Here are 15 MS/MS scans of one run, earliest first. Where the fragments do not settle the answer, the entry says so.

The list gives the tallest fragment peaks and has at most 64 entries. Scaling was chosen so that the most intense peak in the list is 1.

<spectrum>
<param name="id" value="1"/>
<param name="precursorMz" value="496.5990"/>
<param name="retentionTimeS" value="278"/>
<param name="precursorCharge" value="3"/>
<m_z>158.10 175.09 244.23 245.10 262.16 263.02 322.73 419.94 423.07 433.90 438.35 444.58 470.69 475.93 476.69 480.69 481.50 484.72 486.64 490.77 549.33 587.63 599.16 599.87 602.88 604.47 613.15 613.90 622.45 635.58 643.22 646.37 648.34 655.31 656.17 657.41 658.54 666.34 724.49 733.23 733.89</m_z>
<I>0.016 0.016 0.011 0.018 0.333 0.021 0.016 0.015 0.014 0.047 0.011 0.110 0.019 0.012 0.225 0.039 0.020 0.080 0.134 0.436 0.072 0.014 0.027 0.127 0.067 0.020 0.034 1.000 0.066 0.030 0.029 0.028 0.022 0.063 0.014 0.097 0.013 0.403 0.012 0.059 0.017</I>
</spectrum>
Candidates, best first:
* (+229.16)-K(+229.16)QESSGESR plus a sodium ion in place of a proton (+21.982 Da), site not determined (90%)
Identified fragments: 262.16 -> y_2, 622.45 -> y_6, 433.90 -> b_3++, 549.33 -> b_6++, 613.90 -> b_7++, 657.41 -> b_8++, 648.34 -> b_8-H2O++, 490.77 -> prec-H2O+++

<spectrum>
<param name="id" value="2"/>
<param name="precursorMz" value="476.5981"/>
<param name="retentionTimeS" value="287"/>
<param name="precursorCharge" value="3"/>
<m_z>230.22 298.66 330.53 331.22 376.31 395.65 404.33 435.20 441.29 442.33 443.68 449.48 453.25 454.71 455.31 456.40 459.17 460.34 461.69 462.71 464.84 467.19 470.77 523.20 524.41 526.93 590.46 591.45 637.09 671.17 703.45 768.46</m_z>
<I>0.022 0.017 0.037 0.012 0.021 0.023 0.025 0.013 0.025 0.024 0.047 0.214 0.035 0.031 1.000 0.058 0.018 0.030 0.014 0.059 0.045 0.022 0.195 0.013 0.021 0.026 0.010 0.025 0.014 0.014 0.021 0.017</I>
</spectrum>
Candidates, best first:
* (+229.16)-RRPEDM(+15.99)K(+229.16), carrying a sodium ion in place of a proton (+21.982 Da) at an undetermined site (75%)
* something else (25%)
Identified fragments: 376.31 -> y_1, 443.68 -> y_5++, 768.46 -> b_4, 453.25 -> b_5++, 526.93 -> b_6++, 524.41 -> b_2-H2O, 470.77 -> prec-H2O+++

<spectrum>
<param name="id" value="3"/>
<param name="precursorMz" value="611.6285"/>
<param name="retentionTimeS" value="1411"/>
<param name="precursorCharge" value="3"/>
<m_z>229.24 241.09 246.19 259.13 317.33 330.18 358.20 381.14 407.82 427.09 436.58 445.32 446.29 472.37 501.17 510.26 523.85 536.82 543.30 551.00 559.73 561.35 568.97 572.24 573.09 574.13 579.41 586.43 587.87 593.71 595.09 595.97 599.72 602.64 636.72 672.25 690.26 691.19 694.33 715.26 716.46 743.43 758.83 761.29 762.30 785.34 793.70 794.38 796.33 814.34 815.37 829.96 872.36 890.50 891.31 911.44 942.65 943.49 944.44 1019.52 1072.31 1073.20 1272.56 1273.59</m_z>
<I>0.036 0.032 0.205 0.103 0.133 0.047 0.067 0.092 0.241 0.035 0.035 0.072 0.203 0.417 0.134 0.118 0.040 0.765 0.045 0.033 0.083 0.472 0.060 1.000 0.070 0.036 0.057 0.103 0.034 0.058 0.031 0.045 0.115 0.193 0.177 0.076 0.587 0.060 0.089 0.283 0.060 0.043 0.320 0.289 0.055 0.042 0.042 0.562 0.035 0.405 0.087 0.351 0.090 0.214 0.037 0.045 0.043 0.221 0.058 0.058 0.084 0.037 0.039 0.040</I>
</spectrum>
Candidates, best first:
* (+229.16)-QVEEVEEAEDEAAR (99%)
Matched intensity: 85%
Peptide ends: one end was not made by the enzyme
Identified fragments: 246.19 -> y_2, 317.33 -> y_3, 446.29 -> y_4, 561.35 -> y_5, 690.26 -> y_6, 761.29 -> y_7, 381.14 -> y_7++, 890.50 -> y_8, 1019.52 -> y_9, 510.26 -> y_9++, 559.73 -> y_10++, 358.20 -> b_1, 586.43 -> b_3, 715.26 -> b_4, 814.34 -> b_5, 407.82 -> b_5++, 943.49 -> b_6, 472.37 -> b_6++, 536.82 -> b_7++, 572.24 -> b_8++, 1272.56 -> b_9, 636.72 -> b_9++, 694.33 -> b_10++, 758.83 -> b_11++, 794.38 -> b_12++, 829.96 -> b_13++, 543.30 -> y_5-H2O, 672.25 -> y_6-H2O, 872.36 -> y_8-H2O, 501.17 -> y_9-H2O++, 785.34 -> b_12-H2O++, 330.18 -> a_1, 691.19 -> y_6 isotope, 716.46 -> b_4 isotope, 762.30 -> y_7 isotope, 815.37 -> b_5 isotope, 891.31 -> y_8 isotope, 944.44 -> b_6 isotope

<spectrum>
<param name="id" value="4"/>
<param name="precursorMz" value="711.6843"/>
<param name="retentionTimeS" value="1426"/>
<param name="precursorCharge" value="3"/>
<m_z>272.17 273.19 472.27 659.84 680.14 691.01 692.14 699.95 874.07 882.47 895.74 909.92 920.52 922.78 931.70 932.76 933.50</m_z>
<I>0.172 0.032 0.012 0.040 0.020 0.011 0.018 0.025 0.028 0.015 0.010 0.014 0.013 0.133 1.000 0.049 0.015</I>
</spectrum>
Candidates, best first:
* (+229.16)-FSTVTGESGSADTVRDPR plus a sodium ion in place of a proton (+21.982 Da), site not determined (40%)
* something else (60%)
Identified fragments: 272.17 -> y_2, 874.07 -> b_15++, 931.70 -> b_16++, 922.78 -> b_16-H2O++

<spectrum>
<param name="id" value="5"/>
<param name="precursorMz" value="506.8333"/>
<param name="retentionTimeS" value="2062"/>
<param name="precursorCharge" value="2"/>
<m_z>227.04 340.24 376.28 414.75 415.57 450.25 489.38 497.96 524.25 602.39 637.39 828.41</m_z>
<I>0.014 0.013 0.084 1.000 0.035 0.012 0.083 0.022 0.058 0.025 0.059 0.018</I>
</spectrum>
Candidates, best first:
* IAPEILK(+229.16) (98%)
Matched intensity: 94%
Identified fragments: 376.28 -> y_1, 489.38 -> y_2, 602.39 -> y_3, 414.75 -> y_5++, 524.25 -> b_5, 637.39 -> b_6, 497.96 -> prec-H2O++

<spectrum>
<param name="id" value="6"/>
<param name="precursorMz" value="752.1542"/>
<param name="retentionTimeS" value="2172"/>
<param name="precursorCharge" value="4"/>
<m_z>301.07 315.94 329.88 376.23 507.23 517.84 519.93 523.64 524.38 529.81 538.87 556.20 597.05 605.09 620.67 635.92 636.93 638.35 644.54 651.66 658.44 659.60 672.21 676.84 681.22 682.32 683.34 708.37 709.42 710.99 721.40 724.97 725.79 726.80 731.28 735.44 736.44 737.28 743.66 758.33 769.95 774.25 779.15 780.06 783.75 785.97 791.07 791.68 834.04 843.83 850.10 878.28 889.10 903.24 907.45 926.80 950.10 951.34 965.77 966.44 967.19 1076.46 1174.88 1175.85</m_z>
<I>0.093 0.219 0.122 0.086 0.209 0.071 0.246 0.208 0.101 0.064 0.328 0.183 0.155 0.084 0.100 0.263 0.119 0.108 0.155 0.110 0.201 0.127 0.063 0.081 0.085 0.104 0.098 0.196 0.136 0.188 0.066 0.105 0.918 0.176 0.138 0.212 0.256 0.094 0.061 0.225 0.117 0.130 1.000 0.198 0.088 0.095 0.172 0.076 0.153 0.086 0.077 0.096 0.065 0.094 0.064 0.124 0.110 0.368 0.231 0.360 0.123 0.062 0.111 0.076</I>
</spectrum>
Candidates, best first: unidentified

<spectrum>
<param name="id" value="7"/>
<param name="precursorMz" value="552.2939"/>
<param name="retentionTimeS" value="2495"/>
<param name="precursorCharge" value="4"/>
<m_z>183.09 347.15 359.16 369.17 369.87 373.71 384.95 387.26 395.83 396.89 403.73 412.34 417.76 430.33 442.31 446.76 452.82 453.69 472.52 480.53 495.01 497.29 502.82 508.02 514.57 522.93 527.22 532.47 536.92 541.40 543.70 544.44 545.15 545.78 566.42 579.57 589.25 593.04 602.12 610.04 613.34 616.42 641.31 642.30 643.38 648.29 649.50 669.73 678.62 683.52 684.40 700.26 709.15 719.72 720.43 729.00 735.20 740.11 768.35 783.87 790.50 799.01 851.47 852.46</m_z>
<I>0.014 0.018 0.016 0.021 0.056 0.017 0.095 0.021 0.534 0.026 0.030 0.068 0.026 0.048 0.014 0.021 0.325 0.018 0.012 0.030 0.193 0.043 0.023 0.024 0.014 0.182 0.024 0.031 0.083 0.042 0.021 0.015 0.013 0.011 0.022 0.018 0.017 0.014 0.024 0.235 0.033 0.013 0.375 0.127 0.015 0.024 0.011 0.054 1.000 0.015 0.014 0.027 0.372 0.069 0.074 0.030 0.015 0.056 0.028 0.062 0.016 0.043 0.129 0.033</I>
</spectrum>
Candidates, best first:
* (+229.16)-EAPNPIHLTVDTGLQHGR plus a sodium ion in place of a proton (+21.982 Da), site not determined (90%)
Identified fragments: 369.17 -> y_3, 497.29 -> y_4, 768.35 -> y_7, 384.95 -> y_7++, 502.82 -> y_9++, 610.04 -> y_11++, 678.62 -> y_12++, 452.82 -> y_12+++, 522.93 -> y_14+++, 430.33 -> b_2, 527.22 -> b_3, 641.31 -> b_4, 851.47 -> b_6, 495.01 -> b_7++, 799.01 -> b_13++, 613.34 -> a_4, 642.30 -> b_4 isotope, 852.46 -> b_6 isotope

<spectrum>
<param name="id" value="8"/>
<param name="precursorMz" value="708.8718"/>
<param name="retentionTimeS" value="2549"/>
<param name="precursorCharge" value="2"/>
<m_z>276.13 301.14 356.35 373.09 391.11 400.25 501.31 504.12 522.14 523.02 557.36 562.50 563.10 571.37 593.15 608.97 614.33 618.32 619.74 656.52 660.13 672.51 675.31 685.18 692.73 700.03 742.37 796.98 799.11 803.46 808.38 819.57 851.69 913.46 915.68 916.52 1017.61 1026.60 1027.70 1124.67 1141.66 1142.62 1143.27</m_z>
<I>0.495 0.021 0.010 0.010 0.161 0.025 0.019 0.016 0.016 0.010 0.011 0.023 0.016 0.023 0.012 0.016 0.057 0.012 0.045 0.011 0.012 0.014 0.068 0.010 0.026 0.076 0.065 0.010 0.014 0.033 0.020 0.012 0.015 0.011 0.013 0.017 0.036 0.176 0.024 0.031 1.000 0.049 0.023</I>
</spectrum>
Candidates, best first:
* (+229.16)-AVTLQGNLDPC(+57.02) (99%)
Matched intensity: 83%
Peptide ends: one end was not made by the enzyme
Identified fragments: 276.13 -> y_2, 391.11 -> y_3, 675.31 -> y_6, 803.46 -> y_7, 301.14 -> b_1, 400.25 -> b_2, 614.33 -> b_4, 742.37 -> b_5, 1026.60 -> b_8, 1141.66 -> b_9, 1124.67 -> b_9-NH3, 700.03 -> prec-H2O++, 1027.70 -> b_8 isotope, 1142.62 -> b_9 isotope

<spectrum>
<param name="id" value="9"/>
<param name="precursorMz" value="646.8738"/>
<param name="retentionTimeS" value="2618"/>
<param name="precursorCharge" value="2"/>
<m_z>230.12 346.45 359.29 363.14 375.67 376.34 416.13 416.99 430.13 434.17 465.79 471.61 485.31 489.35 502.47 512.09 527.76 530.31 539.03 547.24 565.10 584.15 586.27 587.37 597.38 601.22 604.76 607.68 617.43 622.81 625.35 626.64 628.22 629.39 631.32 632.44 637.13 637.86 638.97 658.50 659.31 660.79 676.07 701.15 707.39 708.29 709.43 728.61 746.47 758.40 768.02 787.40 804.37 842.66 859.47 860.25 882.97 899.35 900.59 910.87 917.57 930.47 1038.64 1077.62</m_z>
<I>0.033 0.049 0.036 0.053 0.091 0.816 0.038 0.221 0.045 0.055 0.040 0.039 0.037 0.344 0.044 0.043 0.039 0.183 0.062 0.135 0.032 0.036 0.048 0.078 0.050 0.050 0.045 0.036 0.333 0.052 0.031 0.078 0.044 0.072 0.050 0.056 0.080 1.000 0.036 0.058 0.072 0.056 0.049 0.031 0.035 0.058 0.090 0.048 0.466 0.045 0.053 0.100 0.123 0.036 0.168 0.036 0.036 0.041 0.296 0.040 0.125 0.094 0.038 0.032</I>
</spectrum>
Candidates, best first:
* QSFALEQLK(+229.16) (99%)
Matched intensity: 62%
Identified fragments: 376.34 -> y_1, 489.35 -> y_2, 617.43 -> y_3, 746.47 -> y_4, 859.47 -> y_5, 930.47 -> y_6, 465.79 -> y_6++, 1077.62 -> y_7, 363.14 -> b_3, 434.17 -> b_4, 547.24 -> b_5, 804.37 -> b_7, 917.57 -> b_8, 359.29 -> y_1-NH3, 416.13 -> b_4-H2O, 659.31 -> b_6-NH3, 787.40 -> b_7-NH3, 530.31 -> b_5-NH3 or y_7-H2O++, 637.86 -> prec-H2O++

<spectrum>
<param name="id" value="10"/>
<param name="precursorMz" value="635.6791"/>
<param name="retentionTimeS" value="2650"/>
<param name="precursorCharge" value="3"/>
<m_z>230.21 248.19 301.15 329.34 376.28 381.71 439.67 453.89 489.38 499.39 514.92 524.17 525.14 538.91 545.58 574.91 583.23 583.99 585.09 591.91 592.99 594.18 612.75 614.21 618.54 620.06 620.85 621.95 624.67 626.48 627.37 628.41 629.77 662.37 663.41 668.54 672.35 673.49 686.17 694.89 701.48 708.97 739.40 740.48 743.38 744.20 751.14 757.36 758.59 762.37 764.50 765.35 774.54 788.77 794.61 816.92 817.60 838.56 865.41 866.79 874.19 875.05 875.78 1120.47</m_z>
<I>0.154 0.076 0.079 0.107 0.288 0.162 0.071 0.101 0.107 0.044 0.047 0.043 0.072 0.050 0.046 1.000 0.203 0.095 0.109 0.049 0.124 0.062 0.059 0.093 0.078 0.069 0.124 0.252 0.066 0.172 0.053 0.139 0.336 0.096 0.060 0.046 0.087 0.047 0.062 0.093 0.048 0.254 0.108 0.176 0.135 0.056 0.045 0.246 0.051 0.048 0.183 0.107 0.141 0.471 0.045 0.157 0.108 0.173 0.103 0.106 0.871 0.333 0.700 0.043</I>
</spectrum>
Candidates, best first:
* (+229.16)-VVAEEAWENHLK(+229.16) with a sodium ion in place of a proton (+21.982 Da); the site is not settled (90%)
Identified fragments: 376.28 -> y_1, 489.38 -> y_2, 626.48 -> y_3, 740.48 -> y_4, 574.91 -> y_7++, 788.77 -> y_11++, 329.34 -> b_1, 499.39 -> b_3, 628.41 -> b_4, 757.36 -> b_5, 583.23 -> b_8++, 708.97 -> b_10++, 694.89 -> y_9-H2O++, 739.40 -> y_10++ or b_5-H2O, 629.77 -> prec-H2O+++, 627.37 -> y_3 isotope

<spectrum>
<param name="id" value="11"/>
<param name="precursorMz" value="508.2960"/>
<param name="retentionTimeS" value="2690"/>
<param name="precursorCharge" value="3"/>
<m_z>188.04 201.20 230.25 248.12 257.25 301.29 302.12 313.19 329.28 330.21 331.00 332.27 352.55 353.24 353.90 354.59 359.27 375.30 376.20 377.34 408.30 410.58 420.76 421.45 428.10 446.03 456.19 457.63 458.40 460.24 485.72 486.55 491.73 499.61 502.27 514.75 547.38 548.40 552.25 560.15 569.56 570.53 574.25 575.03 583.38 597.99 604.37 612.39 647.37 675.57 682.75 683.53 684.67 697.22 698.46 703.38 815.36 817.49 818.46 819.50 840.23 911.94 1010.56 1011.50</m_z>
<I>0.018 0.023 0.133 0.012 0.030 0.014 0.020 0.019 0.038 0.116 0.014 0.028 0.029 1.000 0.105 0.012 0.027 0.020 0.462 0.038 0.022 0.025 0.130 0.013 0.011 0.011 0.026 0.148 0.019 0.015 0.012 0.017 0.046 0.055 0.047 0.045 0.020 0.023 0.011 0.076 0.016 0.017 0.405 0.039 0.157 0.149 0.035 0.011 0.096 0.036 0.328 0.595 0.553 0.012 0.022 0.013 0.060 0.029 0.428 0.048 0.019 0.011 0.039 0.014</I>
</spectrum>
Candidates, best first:
* (+229.16)-VGAFVDAVHK(+229.16) plus a sodium ion in place of a proton (+21.982 Da), site not determined (90%)
Identified fragments: 376.20 -> y_1, 257.25 -> y_2++, 683.53 -> y_4, 597.99 -> y_9++, 329.28 -> b_1, 457.63 -> b_3, 604.37 -> b_4, 352.55 -> b_5++, 420.76 -> b_6++, 456.19 -> b_7++, 1010.56 -> b_8, 574.25 -> b_9++, 359.27 -> y_1-NH3, 377.34 -> y_1 isotope, 1011.50 -> b_8 isotope

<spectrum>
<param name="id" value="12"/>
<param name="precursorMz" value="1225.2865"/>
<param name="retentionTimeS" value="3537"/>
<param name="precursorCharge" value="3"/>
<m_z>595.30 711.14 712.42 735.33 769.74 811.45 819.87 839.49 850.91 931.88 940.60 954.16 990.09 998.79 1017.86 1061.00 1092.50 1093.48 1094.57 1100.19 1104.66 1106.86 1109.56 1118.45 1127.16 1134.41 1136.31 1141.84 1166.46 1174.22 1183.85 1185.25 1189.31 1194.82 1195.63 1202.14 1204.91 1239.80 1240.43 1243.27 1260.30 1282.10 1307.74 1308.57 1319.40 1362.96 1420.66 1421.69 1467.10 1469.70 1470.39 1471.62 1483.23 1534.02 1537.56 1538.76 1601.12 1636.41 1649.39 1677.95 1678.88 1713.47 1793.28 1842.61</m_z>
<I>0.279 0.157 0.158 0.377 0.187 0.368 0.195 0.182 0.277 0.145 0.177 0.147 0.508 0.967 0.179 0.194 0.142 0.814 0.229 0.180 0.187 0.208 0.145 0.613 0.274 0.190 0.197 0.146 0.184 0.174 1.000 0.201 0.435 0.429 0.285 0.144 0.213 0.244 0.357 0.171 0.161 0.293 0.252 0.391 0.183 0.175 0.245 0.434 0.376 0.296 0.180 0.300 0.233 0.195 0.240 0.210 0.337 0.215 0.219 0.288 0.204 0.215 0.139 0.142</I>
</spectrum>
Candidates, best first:
* (+229.16)-GTEGHQGPLTC(+57.02)VATNQDGSLILTGSVDC(+57.02)QAK(+229.16) as its M+1 isotope (99%)
Matched intensity: 42%
Identified fragments: 735.33 -> y_4, 1093.48 -> y_8, 1194.82 -> y_9, 1307.74 -> y_10, 1420.66 -> y_11, 1534.02 -> y_12, 1677.95 -> y_14, 839.49 -> b_6, 769.74 -> b_13++, 819.87 -> b_14++, 998.79 -> b_17++, 1127.16 -> b_20++, 1183.85 -> b_21++, 1240.43 -> b_22++, 1319.40 -> b_24++, 1362.96 -> b_25++, 1469.70 -> b_27++, 1649.39 -> b_30++, 1094.57 -> y_8 isotope, 1195.63 -> y_9 isotope, 1678.88 -> y_14 isotope

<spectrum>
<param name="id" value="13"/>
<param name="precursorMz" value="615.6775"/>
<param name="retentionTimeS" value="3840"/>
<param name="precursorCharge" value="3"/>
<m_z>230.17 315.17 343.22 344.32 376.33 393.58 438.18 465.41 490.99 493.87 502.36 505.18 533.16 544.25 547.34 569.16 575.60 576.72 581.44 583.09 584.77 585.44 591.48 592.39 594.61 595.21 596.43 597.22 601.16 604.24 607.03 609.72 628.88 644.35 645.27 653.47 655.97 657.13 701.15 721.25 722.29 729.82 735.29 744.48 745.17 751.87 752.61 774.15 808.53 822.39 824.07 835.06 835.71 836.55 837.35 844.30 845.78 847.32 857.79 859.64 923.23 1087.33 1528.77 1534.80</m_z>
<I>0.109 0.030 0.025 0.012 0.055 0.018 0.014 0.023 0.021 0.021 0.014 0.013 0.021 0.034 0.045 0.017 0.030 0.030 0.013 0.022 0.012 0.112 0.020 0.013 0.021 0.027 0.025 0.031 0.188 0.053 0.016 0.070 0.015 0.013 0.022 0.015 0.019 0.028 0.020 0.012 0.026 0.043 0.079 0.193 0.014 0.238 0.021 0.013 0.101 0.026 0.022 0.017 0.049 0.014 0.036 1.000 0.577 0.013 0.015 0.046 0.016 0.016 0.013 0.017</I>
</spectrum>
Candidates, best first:
* (+229.16)-ITNSLTVLC(+57.02)SEK(+229.16) and a sodium ion in place of a proton (+21.982 Da), position not fixed by the fragments (90%)
Identified fragments: 376.33 -> y_1, 493.87 -> y_6++, 544.25 -> y_7++, 601.16 -> y_8++, 751.87 -> y_11++, 343.22 -> b_1, 645.27 -> b_4, 859.64 -> b_6, 735.29 -> b_11++, 597.22 -> y_3-NH3, 315.17 -> a_1, 609.72 -> prec-H2O+++

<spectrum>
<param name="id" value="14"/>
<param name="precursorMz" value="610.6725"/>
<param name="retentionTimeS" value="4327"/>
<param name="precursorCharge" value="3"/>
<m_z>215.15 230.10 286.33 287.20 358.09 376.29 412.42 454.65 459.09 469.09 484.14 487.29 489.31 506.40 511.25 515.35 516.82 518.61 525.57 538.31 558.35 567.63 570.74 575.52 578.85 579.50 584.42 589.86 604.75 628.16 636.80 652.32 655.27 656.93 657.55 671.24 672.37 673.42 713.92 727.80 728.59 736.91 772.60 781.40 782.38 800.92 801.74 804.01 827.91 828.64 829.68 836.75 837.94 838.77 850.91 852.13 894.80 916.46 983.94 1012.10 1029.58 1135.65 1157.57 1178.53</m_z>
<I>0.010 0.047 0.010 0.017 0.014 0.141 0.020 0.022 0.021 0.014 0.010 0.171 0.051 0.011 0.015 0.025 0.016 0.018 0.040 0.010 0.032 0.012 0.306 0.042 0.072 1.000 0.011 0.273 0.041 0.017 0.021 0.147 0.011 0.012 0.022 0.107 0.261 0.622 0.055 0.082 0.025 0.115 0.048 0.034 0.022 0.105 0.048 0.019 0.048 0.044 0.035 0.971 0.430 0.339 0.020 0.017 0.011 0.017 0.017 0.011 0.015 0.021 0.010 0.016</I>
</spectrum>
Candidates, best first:
* (+229.16)-GAEADQIIEYLK(+229.16) with a sodium ion in place of a proton (+21.982 Da) (unlocalised) (90%)
Identified fragments: 376.29 -> y_1, 489.31 -> y_2, 652.32 -> y_3, 515.35 -> y_6++, 579.50 -> y_7++, 636.80 -> y_8++, 672.37 -> y_9++, 736.91 -> y_10++, 772.60 -> y_11++, 487.29 -> b_3, 558.35 -> b_4, 673.42 -> b_5, 589.86 -> b_9++, 671.24 -> b_10++, 727.80 -> b_11++, 604.75 -> prec-H2O+++

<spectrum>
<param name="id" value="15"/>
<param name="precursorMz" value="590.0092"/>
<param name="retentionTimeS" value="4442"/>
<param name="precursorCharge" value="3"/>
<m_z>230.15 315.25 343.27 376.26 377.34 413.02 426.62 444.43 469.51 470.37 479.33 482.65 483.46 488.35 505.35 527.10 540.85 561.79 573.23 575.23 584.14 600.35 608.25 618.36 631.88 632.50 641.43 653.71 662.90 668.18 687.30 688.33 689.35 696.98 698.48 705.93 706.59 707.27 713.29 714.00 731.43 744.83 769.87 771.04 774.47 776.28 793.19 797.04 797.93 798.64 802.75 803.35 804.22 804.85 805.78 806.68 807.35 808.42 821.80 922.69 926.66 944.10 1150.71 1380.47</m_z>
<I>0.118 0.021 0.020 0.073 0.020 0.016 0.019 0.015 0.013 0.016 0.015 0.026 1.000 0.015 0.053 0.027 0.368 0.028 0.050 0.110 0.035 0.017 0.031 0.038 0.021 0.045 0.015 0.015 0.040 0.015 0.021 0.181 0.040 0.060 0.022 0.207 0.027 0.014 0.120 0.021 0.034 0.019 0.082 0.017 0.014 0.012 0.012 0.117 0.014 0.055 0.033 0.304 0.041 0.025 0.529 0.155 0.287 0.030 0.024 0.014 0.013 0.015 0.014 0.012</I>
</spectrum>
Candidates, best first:
* (+229.16)-LTEDDLVLLEK(+229.16) plus a sodium ion in place of a proton (+21.982 Da), site not determined (90%)
Identified fragments: 376.26 -> y_1, 505.35 -> y_2, 618.36 -> y_3, 731.43 -> y_4, 540.85 -> y_7++, 662.90 -> y_9++, 713.29 -> y_10++, 573.23 -> b_3, 688.33 -> b_4, 632.50 -> b_9++, 696.98 -> b_10++, 807.35 -> b_5-H2O, 315.25 -> a_1, 584.14 -> prec-H2O+++, 377.34 -> y_1 isotope, 689.35 -> b_4 isotope, 808.42 -> b_5-H2O isotope

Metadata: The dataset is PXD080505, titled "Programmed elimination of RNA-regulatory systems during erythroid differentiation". The study covers Homo sapiens and Mus musculus. The study asks how the CTLH (GID) ubiquitin ligase complex, directed by YPEL5, eliminates RNA-regulatory proteins during late erythropoiesis. These runs are the 12 basic reversed-phase fractions of one TMT-multiplexed proteomics experiment on sorted blood reticulocytes, apparently comparing mice deficient in UBE2H or MAEA (CTLH pathway components) with controls. The sample: material: sorted blood reticulocytes; method: TMT multiplexed, SPS-MS3 with FAIMS; fraction: BPRP fraction 02. The digestion used trypsin. The data were collected using CID fragmentation. Fragment masses are of low resolution, good to about 0.5 m/z.